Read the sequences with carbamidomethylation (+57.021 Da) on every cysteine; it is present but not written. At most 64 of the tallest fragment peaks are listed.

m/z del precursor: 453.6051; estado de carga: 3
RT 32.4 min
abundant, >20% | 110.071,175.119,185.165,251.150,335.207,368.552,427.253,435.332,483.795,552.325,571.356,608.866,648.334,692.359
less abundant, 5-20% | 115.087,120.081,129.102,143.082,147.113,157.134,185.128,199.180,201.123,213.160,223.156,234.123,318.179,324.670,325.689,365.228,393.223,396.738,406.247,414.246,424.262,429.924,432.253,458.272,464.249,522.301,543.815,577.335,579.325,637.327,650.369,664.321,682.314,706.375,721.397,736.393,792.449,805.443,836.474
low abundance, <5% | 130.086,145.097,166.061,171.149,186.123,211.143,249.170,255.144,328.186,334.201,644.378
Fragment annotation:
110.071  immonium H
115.087  a2+
143.082  b2+
175.119  y1+
325.689  y6-NH3++
334.201  y6++
365.228  a4+
368.552  y10+++
393.223  b4+
406.247  y11+++
414.246  y4+
427.253  y8++
429.924  y12+++
483.795  y9++
543.815  y10-NH3++
552.325  y10++
608.866  y11++
650.369  y6-NH3+
836.474  y8-NH3+
Best match: AALHLSVPRPAAR (99%)
Modifications: none
Elemental formula: C60H103N21O15
Calculated mass: 1357.7943 Da
Mass error: -0.6 ppm
Share of listed intensity explained: 48%
From protein: Glutamine amidotransferase-like class 1 domain-containing protein 3, mitochondrial (GATD3, P0DPI2)
Location: 32-44
Species: Homo sapiens
Measured neutral mass: 1357.793 Da
Residues the ladder does not order: S6-V7, P8-R9, P10-A12

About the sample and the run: Sample species: Homo sapiens. The peptides come from proteins digested with trypsin. MS/MS fragmentation: HCD.